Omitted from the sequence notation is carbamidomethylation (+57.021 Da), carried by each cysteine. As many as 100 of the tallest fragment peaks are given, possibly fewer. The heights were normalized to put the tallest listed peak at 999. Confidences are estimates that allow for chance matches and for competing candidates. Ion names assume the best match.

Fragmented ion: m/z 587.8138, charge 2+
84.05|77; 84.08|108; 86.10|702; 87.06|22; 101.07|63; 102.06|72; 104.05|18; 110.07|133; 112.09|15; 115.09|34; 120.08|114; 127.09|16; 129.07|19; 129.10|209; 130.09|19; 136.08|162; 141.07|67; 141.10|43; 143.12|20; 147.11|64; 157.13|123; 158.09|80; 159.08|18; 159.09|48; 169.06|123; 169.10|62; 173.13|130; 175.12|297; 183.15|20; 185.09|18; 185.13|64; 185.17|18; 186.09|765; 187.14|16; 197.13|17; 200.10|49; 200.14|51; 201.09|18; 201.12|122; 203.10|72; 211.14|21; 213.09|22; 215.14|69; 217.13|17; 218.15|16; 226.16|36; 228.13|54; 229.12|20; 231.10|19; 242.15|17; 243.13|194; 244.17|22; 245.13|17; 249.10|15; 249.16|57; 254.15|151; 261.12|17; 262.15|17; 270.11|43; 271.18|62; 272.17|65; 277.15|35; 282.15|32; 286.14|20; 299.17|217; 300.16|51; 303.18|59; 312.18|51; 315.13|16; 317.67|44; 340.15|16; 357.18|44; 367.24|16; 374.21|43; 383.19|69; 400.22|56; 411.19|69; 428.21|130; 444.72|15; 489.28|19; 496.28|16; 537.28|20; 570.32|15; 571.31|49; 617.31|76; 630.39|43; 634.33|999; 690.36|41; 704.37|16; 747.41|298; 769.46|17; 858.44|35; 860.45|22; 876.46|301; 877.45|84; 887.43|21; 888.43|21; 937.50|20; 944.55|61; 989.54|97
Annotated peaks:
* 84.05 = immonium E-H2O
* 86.10 = immonium L/I
* 87.06 = immonium N
* 101.07 = immonium Q
* 102.06 = immonium E
* 112.09 = immonium R-NH3
* 136.08 = immonium Y
* 158.09 = a2
* 169.06 = b2-NH3
* 175.12 = y1
* 183.15 = int. IP-CO
* 186.09 = b2
* 200.10 = int. AQ
* 200.14 = int. NI-CO
* 211.14 = int. IP
* 215.14 = int. IE-CO
* 228.13 = int. NI
* 243.13 = int. IE
* 261.12 = int. PY
* 271.18 = a3
* 282.15 = b3-NH3
* 299.17 = b3
* 303.18 = y2
* 317.67 = y5^2
* 374.21 = y3
* 400.22 = a4
* 411.19 = b4-NH3
* 428.21 = b4
* 537.28 = y4
* 617.31 = y5-NH3
* 634.33 = y5
* 747.41 = y6
* 876.46 = y7
* 989.54 = y8
Possible peptides:
  ANIEIPYAQR (prob. 99%)
PTMs: none; Molecular formula: C52H83N15O16; Monoisotopic mass: 1173.6142 Da; Error: -1.0 ppm; Backbone bonds with an ion: 8 of 9; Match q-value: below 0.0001; Organism: Myxococcus xanthus; Order not shown by the fragments: A1-N2

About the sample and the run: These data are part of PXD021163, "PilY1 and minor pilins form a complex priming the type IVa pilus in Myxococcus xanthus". Sample from Myxococcus xanthus DK 1622. Sample details: strain: DK1622 derivative. The digest was prepared with trypsin. Mass spectrometer: Q Exactive.